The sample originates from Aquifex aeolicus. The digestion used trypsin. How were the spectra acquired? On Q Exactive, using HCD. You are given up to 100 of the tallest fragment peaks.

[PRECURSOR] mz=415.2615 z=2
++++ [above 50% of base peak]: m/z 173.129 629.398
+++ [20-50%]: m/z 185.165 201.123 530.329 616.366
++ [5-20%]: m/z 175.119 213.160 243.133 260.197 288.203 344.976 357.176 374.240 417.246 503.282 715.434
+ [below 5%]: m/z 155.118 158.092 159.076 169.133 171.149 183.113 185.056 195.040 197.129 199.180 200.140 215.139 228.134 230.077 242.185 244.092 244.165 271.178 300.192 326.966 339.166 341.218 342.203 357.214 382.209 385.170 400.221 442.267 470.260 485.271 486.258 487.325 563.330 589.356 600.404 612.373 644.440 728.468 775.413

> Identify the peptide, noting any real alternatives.
TVVIELR
Estimated confidence: 99%

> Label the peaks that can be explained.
[(629.40, "y5"), (173.13, "a2"), (185.17, "internal VI-CO"), (530.33, "y4"), (201.12, "b2"), (288.20, "y2"), (213.16, "internal VI"), (417.25, "y3"), (175.12, "y1"), (243.13, "internal IE"), (271.18, "y2-NH3"), (300.19, "b3"), (215.14, "internal IE-CO"), (728.47, "y6"), (342.20, "internal VIE"), (158.09, "y1-NH3"), (400.22, "y3-NH3"), (183.11, "b2-H2O"), (612.37, "y5-NH3")]

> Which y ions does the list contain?
y1, y2, y3, y4, y5 and y6.